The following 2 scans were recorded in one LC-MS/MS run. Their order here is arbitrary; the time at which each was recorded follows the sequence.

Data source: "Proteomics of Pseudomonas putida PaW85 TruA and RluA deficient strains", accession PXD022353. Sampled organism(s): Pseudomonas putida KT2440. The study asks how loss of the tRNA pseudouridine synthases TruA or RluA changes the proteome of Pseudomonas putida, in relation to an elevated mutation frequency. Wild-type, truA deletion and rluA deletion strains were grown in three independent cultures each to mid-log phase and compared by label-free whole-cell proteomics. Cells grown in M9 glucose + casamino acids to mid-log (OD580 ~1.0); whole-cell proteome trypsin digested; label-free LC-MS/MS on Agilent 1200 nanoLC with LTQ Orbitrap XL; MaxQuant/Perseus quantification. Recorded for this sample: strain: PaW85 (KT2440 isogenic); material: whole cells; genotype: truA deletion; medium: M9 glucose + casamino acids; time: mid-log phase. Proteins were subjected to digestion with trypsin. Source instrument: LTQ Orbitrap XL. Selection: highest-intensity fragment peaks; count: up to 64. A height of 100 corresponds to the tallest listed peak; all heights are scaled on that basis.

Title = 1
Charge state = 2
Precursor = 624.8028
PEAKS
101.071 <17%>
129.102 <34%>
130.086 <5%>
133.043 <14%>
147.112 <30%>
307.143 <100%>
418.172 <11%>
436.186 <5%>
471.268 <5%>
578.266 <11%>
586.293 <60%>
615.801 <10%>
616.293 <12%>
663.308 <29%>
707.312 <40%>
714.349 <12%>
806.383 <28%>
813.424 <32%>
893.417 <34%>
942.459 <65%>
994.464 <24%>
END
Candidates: {"RNSLN[Deamidated]GAVEC[Carbamidomethyl]K": "near certain, 99%"}
Peak annotations:
y1-H2O	129.10
y1-NH3	130.09
imm C(cam)	133.04
y1	147.11
y2	307.14
y3-H2O	418.17
y3	436.19
b4	471.27
b5	586.29
precursor-H2O^2	615.80
precursor-NH3^2	616.29
y6	663.31
b7	714.35
b8	813.42
b9	942.46
tR = 37.2 min

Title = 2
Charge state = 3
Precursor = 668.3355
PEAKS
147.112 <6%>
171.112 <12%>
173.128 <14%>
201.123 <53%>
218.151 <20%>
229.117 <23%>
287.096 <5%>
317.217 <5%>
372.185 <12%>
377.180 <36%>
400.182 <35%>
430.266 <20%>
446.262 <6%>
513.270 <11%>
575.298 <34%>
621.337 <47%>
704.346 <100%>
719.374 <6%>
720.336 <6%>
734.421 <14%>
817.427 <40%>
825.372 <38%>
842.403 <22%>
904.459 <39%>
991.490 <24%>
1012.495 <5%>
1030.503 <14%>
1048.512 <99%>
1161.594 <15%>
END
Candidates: {"IN[Deamidated]GNIGNSALGSSIEEEVAK": "very likely, 95%"}
Peak annotations:
y1	147.11
internal IG	171.11
a2	201.12
y2	218.15
b2	229.12
internal N[Deamidated]GN	287.10
y3	317.22
a4	372.19
b4	400.18
y4	446.26
b5	513.27
y5	575.30
y6	704.35
y7	817.43
b9-NH3	825.37
b9	842.40
y8	904.46
y9	991.49
b11	1012.50
y10-H2O	1030.50
y10	1048.51
y11	1161.59
tR = 160.8 min